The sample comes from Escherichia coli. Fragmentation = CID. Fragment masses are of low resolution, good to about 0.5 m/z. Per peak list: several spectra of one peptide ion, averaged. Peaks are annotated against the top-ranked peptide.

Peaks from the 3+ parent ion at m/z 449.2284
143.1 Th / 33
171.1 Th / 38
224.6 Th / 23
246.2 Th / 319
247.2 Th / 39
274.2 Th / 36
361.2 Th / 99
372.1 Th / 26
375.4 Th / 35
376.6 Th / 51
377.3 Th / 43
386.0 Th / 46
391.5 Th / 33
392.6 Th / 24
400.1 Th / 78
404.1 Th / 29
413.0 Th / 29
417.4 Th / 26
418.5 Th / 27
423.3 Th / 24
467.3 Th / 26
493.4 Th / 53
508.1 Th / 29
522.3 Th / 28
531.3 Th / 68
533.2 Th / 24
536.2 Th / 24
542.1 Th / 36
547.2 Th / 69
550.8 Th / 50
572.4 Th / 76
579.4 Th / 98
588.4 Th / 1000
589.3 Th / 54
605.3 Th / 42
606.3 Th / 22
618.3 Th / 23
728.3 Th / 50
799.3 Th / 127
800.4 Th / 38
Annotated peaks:
246.2 → y(2)
361.2 → y(3)
224.6 → y(4)^2
547.2 → y(5)
618.3 → y(6)
531.3 → y(10)^2
588.4 → y(11)^2
171.1 → b(2)
728.3 → b(7)
799.3 → b(8)
493.4 → b(10)^2
550.8 → b(11)^2
579.4 → y(11)-18^2
143.1 → a(2)
800.4 → b(8) iso1
First choice: GLNEKGEAVSDAR
Conf.: 99%
Mods: none; Formula: C54H92N18O22; Calculated mass: 1344.6634 Da; Matched intensity: 70%; Bonds covered: 7 of 12; Taxon: Escherichia coli; Order not shown by the fragments: G1-L2, E4-E7, A12-R13